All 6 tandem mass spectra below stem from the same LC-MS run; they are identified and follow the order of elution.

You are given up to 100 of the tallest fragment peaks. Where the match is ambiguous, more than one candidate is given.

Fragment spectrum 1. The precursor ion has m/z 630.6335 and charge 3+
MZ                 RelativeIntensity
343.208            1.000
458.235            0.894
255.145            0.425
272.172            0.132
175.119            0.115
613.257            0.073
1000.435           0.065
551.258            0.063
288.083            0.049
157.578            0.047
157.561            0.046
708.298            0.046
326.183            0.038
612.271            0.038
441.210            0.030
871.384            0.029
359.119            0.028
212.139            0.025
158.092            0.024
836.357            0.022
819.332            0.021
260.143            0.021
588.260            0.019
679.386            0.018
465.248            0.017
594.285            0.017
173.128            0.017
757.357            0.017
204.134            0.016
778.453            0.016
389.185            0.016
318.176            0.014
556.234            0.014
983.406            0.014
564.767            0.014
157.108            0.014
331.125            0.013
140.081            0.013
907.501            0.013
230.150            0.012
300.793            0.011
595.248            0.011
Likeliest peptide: KIHGGSVVEM(+15.99)QGDEMTR [fairly confident]
Chemical formula: C76H128N24O28S2
Organism: Rattus norvegicus
Neutral mass: 1888.879 Da
Explained peaks:
- 175.12: y1
- 708.30: y6
- 836.36: y7
- 679.39: b7
- 778.45: b8
- 907.50: b9
- 157.11: y1-H2O
- 158.09: y1-NH3
- 819.33: y7-NH3
Probable co-eluting peptide: MKENYEFNGK (2+, m/z 630.29): y2 204.13, b2 260.14, y3 318.18, b3 389.19, y4 465.25, y5 594.29, y6 757.36, y8 1000.44

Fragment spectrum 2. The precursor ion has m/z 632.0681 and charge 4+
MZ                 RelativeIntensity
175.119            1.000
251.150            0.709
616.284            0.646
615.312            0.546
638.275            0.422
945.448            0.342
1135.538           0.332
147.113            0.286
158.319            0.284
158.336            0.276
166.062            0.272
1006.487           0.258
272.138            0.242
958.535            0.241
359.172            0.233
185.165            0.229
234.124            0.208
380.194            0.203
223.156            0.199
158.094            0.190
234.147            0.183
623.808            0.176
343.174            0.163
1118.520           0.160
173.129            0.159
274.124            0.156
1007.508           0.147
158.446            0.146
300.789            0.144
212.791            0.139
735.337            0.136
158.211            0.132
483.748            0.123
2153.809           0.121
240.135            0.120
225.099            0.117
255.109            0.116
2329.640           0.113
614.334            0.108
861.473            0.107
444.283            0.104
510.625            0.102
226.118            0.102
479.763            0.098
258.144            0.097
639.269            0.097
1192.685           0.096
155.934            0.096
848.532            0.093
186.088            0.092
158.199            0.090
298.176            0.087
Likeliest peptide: LHEEEPPQNMKPHPSSDKPLSK [fairly confident]
Chemical formula: C109H173N31O36S
Organism: Rattus norvegicus
Neutral mass: 2524.243 Da
Explained peaks:
- 147.11: y1
- 234.15: y2
- 444.28: y4
- 861.47: y8
- 958.54: y9
- 479.76: y9 2+
- 251.15: b2
- 380.19: b3
- 638.28: b5
- 735.34: b6
- 223.16: a2
- 298.18: internal PLS

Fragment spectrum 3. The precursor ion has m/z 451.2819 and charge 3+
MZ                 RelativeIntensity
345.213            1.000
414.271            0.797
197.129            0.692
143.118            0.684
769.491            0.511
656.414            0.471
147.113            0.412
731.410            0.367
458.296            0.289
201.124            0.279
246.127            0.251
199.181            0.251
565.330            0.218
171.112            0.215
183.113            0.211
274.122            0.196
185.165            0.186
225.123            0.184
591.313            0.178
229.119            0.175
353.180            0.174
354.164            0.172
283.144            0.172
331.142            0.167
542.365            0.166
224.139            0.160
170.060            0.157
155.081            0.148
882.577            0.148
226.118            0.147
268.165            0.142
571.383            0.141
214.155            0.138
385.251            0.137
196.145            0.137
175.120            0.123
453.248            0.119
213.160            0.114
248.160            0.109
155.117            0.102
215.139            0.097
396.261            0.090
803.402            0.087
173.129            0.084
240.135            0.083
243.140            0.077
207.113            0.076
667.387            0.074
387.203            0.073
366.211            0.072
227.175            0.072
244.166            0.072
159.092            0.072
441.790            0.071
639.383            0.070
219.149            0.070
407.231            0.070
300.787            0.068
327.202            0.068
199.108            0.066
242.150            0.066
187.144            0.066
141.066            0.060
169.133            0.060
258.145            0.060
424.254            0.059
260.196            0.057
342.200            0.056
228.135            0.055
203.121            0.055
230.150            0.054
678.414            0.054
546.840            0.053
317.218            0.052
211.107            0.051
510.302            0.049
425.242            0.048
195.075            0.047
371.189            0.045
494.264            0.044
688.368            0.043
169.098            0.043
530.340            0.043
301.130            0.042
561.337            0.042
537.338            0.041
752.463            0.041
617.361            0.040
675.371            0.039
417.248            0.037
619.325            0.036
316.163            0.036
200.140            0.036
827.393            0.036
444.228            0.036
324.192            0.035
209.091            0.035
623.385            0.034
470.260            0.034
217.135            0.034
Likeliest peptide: QLEVILNKPGLK [confident]
Chemical formula: C62H110N16O17
Organism: Rattus norvegicus
Neutral mass: 1350.824 Da
Explained peaks:
- 147.11: y1
- 260.20: y2
- 317.22: y3
- 414.27: y4
- 542.37: y5
- 656.41: y6
- 769.49: y7
- 385.25: y7 2+
- 882.58: y8
- 441.79: y8 2+
- 242.15: b2
- 371.19: b3
- 470.26: b4
- 396.26: y4-H2O
- 639.38: y6-NH3
- 752.46: y7-NH3
- 546.84: y10-H2O 2+
- 224.14: b2-H2O
- 225.12: b2-NH3
- 353.18: b3-H2O
- 354.16: b3-NH3
- 565.33: b5-H2O
- 678.41: b6-H2O
- 214.16: a2
- 268.17: internal PGL
- 324.19: internal LEV-H2O
- 342.20: internal LEV
Probable co-eluting peptide: GLC(+57.02)IIPTK (2+, m/z 451.26): b2 171.11, y2 248.16, b3 331.14, y3 345.21, b4 444.23, y4 458.30, y5 571.38, y6 731.41

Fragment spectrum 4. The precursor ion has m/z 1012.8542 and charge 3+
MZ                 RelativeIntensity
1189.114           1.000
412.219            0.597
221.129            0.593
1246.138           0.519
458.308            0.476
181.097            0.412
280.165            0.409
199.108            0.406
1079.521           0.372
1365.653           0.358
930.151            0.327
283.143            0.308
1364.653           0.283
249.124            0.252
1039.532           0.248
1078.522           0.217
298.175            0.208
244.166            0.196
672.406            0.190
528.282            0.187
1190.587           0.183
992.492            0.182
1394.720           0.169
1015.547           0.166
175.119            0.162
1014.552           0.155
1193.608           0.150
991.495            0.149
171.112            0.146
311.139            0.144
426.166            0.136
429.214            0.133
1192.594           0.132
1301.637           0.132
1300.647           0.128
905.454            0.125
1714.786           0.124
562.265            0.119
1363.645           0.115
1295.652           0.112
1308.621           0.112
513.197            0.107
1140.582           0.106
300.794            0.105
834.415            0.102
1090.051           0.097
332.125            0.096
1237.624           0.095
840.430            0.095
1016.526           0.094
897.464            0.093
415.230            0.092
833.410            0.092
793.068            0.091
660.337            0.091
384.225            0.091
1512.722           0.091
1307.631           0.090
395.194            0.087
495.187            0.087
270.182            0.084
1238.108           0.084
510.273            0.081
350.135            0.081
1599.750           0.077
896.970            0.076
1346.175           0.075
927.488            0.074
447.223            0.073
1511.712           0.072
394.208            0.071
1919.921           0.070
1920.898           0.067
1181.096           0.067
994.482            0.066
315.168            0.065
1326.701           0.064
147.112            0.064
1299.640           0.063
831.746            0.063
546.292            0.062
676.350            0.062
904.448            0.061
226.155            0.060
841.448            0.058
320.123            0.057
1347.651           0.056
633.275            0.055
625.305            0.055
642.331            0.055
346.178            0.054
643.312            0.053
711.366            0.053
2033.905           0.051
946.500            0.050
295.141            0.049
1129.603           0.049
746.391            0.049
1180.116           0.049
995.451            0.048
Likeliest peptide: TFPTVNPTTGEVIGHVAEGDRADVDLAVR [confident]
Chemical formula: C131H210N38O45
Organism: Rattus norvegicus
Neutral mass: 3035.541 Da
Explained peaks:
- 175.12: y1
- 458.31: y4
- 672.41: y6
- 1014.55: y9
- 1129.60: y10
- 840.43: y16 2+
- 896.97: y17 2+
- 946.50: y18 2+
- 1039.53: y20 2+
- 1140.58: y22 2+
- 1189.11: y23 2+
- 1246.14: y24 2+
- 1295.65: y25 2+
- 1346.18: y26 2+
- 1394.72: y27 2+
- 930.15: y27 3+
- 249.12: b2
- 346.18: b3
- 447.22: b4
- 546.29: b5
- 660.34: b6
- 1090.05: b21 2+
- 841.45: y8-NH3
- 1180.12: y23-H2O 2+
- 1237.62: y24-NH3 2+
- 429.21: b4-H2O
- 528.28: b5-H2O
- 642.33: b6-H2O
- 643.31: b6-NH3
- 221.13: a2
- 270.18: internal VIG
- 280.17: internal PTV-H2O
- 298.18: internal PTV
- 315.17: internal TVN
- 412.22: internal PTVN
- 897.46: y17 2+ 13C
- 1015.55: y9 13C
Probable co-eluting peptide: YFDSFGDLSSASAIM(+15.99)GNPK (2+, m/z 1011.96): y1 147.11, y2 244.17, b2 311.14, y4 415.23, b3 426.17, b4 513.20, y5 562.27, y7 746.39, y10 991.50, y11 1078.52, y14 1363.65

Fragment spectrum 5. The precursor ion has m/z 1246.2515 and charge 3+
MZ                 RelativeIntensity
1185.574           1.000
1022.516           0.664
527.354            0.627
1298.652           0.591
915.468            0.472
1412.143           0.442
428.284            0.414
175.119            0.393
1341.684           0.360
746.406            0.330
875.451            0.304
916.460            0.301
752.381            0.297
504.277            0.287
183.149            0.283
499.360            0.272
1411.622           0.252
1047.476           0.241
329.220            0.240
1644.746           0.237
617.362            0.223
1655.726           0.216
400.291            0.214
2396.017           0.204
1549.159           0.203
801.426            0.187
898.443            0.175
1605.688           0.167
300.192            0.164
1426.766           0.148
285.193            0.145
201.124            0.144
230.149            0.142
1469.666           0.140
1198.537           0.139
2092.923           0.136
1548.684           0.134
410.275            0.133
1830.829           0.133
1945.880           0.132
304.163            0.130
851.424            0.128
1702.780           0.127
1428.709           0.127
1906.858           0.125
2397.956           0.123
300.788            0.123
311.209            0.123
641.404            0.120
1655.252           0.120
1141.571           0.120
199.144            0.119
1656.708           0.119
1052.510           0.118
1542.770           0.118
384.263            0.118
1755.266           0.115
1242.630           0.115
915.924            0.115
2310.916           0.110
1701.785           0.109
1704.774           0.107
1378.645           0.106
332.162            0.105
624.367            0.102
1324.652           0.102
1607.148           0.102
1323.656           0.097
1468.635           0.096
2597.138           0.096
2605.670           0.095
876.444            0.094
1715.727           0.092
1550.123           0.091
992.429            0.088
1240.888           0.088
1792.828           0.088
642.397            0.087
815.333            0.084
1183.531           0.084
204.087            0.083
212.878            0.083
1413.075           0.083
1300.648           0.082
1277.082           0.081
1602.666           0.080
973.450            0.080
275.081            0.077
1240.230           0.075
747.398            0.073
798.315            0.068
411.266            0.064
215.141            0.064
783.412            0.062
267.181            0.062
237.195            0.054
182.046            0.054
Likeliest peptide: KTVVVNC(+57.02)NPETVSTDFDEC(+57.02)DKLYFEELSLER [confident]
Chemical formula: C161H250N40O58S2
Organism: Rattus norvegicus
Neutral mass: 3735.733 Da
Explained peaks:
- 175.12: y1
- 304.16: y2
- 504.28: y4
- 617.36: y5
- 746.41: y6
- 875.45: y7
- 1022.52: y8
- 1185.57: y9
- 1298.65: y10
- 1426.77: y11
- 1701.79: y13
- 851.42: y13 2+
- 1830.83: y14
- 915.92: y14 2+
- 1945.88: y15
- 973.45: y15 2+
- 2092.92: y16
- 2396.02: y19
- 1198.54: y19 2+
- 1411.62: y23 2+
- 1468.64: y24 2+
- 1548.68: y25 2+
- 1605.69: y26 2+
- 1655.25: y27 2+
- 1704.77: y28 2+
- 230.15: b2
- 329.22: b3
- 428.28: b4
- 527.35: b5
- 641.40: b6
- 801.43: b7
- 915.47: b8
- 1141.57: b10
- 1242.63: b11
- 1341.68: b12
- 1428.71: b13
- 1906.86: b17
- 311.21: b3-H2O
- 410.28: b4-H2O
- 411.27: b4-NH3
- 624.37: b6-NH3
- 783.41: b7-H2O
- 898.44: b8-NH3
- 1323.66: b12-H2O
- 1324.65: b12-NH3
- 400.29: a4
- 499.36: a5
- 1240.23: precursor-H2O 3+
- 199.14: internal VV
- 201.12: internal TV
- 275.08: internal NC(+57.02)
- 300.19: internal TVV
- 1702.78: y13 13C

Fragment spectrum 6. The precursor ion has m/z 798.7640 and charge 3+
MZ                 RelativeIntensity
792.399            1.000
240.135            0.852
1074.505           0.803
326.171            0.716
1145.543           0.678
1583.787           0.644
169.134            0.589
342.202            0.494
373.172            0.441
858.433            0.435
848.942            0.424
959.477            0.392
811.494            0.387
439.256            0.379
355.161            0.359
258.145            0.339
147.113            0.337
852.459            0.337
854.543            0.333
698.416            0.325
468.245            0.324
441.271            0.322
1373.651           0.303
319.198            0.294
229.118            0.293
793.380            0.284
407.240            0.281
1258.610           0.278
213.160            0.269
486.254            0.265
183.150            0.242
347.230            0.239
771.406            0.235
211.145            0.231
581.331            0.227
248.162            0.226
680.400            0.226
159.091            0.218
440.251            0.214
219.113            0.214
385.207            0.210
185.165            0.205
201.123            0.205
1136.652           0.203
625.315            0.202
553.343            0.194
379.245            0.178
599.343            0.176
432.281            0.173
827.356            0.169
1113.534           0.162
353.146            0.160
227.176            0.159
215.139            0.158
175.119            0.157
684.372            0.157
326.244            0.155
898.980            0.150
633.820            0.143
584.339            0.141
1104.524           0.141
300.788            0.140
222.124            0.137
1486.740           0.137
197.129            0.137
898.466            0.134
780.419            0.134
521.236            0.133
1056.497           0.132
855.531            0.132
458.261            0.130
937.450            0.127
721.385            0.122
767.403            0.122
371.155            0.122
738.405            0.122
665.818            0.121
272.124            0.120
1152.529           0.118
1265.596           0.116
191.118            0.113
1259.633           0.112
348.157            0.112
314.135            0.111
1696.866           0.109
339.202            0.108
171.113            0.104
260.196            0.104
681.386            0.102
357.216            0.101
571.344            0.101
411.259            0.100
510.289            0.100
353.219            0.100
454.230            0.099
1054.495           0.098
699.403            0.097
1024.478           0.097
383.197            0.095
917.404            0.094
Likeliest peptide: EKDILVLPLDLADTSSHDIATK [confident]
Chemical formula: C105H176N26O37
Neutral mass: 2393.270 Da
Explained peaks:
- 147.11: y1
- 248.16: y2
- 319.20: y3
- 432.28: y4
- 684.37: y6
- 771.41: y7
- 858.43: y8
- 959.48: y9
- 1074.51: y10
- 1145.54: y11
- 1258.61: y12
- 1373.65: y13
- 1486.74: y14
- 1583.79: y15
- 792.40: y15 2+
- 1696.87: y16
- 848.94: y16 2+
- 898.47: y17 2+
- 258.15: b2
- 373.17: b3
- 486.25: b4
- 599.34: b5
- 698.42: b6
- 811.49: b7
- 1136.65: b10
- 1056.50: y10-H2O
- 240.14: b2-H2O
- 355.16: b3-H2O
- 468.25: b4-H2O
- 581.33: b5-H2O
- 680.40: b6-H2O
- 681.39: b6-NH3
- 458.26: a4
- 571.34: a5
- 183.15: internal LP-CO
- 185.17: internal LV-CO
- 201.12: internal DI-CO
- 211.15: internal LP
- 213.16: internal LV
- 227.18: internal IL
- 229.12: internal DI
- 326.17: internal PLD
- 326.24: internal ILV
- 342.20: internal DIL
- 357.22: internal KDI
- 439.26: internal LPLD
- 441.27: internal DILV
- 510.29: internal PLDLA
- 625.32: internal PLDLAD

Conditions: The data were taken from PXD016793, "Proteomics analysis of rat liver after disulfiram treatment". Origin (species): Rattus norvegicus. Sample conditions: strain: Sprague-Dawley; material: liver; treatment: none (standard diet alone); dose: 0 mg/kg body weight; medium: standard diet; time: 12 weeks. The digest was prepared with trypsin. Spectra were recorded on Q Exactive using HCD fragmentation.